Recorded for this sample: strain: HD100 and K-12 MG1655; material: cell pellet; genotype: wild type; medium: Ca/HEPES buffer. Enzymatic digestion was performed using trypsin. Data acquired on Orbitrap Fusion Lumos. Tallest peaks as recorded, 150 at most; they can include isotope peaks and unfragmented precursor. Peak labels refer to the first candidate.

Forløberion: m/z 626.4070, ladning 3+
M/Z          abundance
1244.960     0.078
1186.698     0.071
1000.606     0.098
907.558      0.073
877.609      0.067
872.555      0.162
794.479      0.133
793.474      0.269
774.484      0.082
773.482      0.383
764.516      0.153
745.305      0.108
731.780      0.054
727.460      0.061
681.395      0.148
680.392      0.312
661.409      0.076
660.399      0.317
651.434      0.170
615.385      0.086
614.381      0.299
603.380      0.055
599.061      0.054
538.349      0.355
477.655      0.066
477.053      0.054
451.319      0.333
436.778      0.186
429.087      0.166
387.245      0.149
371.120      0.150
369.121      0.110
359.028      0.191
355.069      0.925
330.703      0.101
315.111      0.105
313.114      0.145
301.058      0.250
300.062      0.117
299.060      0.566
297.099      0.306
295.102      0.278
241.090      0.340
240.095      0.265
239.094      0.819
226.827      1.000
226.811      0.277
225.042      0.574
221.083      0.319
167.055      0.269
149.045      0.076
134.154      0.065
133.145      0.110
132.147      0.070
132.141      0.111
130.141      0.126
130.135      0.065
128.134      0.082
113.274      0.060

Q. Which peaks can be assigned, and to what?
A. 773.482 -> b5+, 538.349 -> y2+, 451.319 -> y1+, 660.399 -> b4+, 651.434 -> y3+, 872.555 -> b6+, 764.516 -> y4+, 130.141 -> reporter ion, 132.141 -> reporter ion, 133.145 -> reporter ion, 1000.606 -> b7+, 774.484 -> b5+ M+1, 128.134 -> reporter ion, 132.147 -> reporter ion, 877.609 -> y5+, 134.154 -> reporter ion, 130.135 -> reporter ion, 603.380 -> b3+

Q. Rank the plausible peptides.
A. {"(+304.21)-GLQGLVQILISK(+304.21)": 0.99}

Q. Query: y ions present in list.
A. y1, y2, y3, y4 and y5.

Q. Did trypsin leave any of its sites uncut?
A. None present.

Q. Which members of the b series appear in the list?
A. b3, b4, b5, b6 and b7.